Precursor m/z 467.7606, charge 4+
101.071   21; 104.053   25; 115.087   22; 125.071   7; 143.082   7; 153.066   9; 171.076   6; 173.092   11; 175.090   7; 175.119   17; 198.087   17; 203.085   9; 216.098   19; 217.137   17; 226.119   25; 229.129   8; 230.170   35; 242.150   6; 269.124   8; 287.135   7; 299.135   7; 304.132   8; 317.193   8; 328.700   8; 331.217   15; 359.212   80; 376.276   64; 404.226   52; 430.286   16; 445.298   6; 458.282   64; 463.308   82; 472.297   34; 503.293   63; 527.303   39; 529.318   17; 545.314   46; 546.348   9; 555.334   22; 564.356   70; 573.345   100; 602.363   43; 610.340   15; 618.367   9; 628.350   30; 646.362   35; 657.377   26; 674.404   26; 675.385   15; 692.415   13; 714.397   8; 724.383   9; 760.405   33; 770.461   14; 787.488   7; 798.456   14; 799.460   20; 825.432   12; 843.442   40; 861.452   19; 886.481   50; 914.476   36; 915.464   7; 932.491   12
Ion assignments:
  376.276 y1
  463.308 y2
  564.356 y3
  692.415 y4
  359.212 b1
  458.282 b2
  545.314 b3
  646.362 b4
  760.405 b5
  861.452 b6
  932.491 b7
  445.298 y2-H2O
  546.348 y3-H2O
  674.404 y4-H2O
  675.385 y4-NH3
  787.488 y5-H2O
  527.303 b3-H2O
  628.350 b4-H2O
  843.442 b6-H2O
  914.476 b7-H2O
  915.464 b7-NH3
  331.217 a1
  430.286 a2
  618.367 a4
  173.092 int(TA)
  175.090 int(AM-CO)
  198.087 int(TN-H2O)
  203.085 int(AM)
  216.098 int(TN)
  242.150 int(IQ)
  269.124 int(NTA-H2O)
  287.135 int(NTA)
  304.132 int(TAM)
  101.071 Q immonium
  104.053 M immonium
  230.170 intact tag
Shortlist:
- [+229.1629]-EVSTNTAMIQTSK[+229.1629] (confidence 0.99)
Modified residues: a TMT 6/10/11-plex tag on the N-terminus and a TMT 6/10/11-plex tag on K13
Molecular formula: C73[13C]8H140N18[15N]2O27S
Mass error: +0.3 ppm
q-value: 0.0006

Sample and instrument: Material from Homo sapiens was analysed. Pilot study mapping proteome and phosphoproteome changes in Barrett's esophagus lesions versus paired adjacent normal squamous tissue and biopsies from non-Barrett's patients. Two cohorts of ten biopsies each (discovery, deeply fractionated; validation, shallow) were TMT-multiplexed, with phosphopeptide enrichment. Conditions of this sample: material: esophageal biopsy; multiplexed: Barrett's esophagus, paired adjacent normal and non-Barrett's control biopsies. The sample was digested using trypsin. MS used: Q Exactive HF-X. Note that fragments of known charge are reported as if singly charged.